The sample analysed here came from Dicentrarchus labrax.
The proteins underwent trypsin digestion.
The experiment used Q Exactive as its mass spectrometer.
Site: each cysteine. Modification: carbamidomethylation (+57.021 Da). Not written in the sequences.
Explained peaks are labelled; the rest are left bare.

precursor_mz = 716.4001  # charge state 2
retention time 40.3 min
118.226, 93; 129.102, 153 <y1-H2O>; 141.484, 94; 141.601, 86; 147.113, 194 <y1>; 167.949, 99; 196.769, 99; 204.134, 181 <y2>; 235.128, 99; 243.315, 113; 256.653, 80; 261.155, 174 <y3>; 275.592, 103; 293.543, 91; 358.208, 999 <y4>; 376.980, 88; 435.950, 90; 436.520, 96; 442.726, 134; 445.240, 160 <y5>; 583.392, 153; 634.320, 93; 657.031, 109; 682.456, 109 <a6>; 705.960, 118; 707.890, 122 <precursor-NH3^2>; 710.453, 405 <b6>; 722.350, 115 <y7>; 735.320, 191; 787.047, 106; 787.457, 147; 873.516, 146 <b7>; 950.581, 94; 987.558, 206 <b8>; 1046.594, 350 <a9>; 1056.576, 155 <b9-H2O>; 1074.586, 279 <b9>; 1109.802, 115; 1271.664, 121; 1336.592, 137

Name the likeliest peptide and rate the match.
LREVLVYNSPGGK (prob. 99%)